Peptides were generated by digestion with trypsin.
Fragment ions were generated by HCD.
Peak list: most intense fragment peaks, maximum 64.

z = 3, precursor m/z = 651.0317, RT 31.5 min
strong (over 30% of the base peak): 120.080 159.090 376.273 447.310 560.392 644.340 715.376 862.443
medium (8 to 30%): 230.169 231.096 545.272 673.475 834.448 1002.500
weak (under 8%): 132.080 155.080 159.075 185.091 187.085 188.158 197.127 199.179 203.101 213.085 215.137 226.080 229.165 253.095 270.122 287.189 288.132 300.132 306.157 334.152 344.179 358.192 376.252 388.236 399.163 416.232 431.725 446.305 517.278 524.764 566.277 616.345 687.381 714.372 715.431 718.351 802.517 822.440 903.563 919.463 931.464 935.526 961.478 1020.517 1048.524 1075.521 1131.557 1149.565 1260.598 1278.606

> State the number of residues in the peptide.
Length: 13 residues.

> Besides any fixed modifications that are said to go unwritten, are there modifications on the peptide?
Yes, the peptide is modified: a TMT 6/10/11-plex tag on the N-terminus and a TMT 6/10/11-plex tag on K13.

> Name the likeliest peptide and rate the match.
[+229.1629]-GEEVAFWTELLAK[+229.1629] [0.99]

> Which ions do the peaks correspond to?
715.376 b5 | 447.310 y2 | 159.090 immonium W | 862.443 b6 | 120.080 immonium F | 644.340 b4 | 376.273 y1 | 560.392 y3 | 545.272 b3 | 230.169 intact tag | 673.475 y4 | 834.448 a6 | 231.096 int TE | 616.345 a4 | 687.381 a5 | 802.517 y5 | 903.563 y6 | 1048.524 b7 | 1131.557 b8-18 | 1278.606 b9 | 517.278 a3 | 416.232 b2 | 270.122 int WT-18 | 203.101 int TE-28 | 1149.565 b8 | 288.132 int WT | 344.179 int TEL | 334.152 int FW | 213.085 int TE-18 | 306.157 int FW-28 | 388.236 a2 | 287.189 b1 | 1260.598 b9-18

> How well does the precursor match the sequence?
Calculated m/z 651.0362 implies an error of -6.9 ppm.

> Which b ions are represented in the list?
b1, b2, b3, b4, b5, b6, b7, b8 and b9.

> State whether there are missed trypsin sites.
None.